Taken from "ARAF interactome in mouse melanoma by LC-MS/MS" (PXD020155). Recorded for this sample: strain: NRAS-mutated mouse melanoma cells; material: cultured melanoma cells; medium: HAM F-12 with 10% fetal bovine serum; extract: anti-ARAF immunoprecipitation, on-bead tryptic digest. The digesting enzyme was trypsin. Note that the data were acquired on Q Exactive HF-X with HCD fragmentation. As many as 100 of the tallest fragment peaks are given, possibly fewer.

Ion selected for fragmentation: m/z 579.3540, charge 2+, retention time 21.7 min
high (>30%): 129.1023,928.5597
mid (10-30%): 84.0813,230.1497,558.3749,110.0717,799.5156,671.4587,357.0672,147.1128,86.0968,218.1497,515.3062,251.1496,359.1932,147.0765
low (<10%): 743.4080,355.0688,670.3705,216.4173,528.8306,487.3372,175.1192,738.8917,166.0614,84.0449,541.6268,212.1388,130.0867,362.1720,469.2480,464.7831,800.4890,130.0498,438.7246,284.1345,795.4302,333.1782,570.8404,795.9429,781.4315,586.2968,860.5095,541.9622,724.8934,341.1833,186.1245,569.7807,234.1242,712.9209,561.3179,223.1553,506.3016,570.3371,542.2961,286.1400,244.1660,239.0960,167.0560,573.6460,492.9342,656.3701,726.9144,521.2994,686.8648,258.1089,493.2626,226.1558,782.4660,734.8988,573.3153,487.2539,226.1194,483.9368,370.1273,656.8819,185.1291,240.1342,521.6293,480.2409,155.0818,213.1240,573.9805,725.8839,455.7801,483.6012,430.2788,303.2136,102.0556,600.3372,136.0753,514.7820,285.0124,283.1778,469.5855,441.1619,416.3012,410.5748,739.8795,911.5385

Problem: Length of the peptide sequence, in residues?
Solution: Residues: 10.

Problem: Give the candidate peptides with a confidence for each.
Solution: {"TKEQLAALRK": 0.99}

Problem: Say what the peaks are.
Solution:
129.1023: y1-H2O
928.5597: y8
84.0813: imm. K-NH3
230.1497: b2
558.3749: y5
799.5156: y7
671.4587: y6
147.1128: y1
86.0968: imm. L/I
359.1932: b3
528.8306: y9^2
487.3372: y4
84.0449: imm. E-H2O
212.1388: b2-H2O
130.0867: y1-NH3
464.7831: y8^2
570.8404: p-NH3^2
341.1833: b3-H2O
506.3016: b9^2
487.2539: b4
213.1240: b2-NH3
455.7801: y8-H2O^2
303.2136: y2
102.0556: imm. E
600.3372: b5
416.3012: y3
911.5385: y8-NH3

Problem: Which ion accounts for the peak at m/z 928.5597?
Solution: m/z 928.5597 represents y8, namely the last 8 residues (EQLAALRK), charge 1+.

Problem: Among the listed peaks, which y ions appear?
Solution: y1, y2, y3, y4, y5, y6, y7, y8 and y9.

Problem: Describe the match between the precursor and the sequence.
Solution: The theoretical value, m/z 579.3537, yields a relative error of +0.6 ppm.

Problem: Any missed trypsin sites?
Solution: The number of missed sites is 2: after K2 and R9.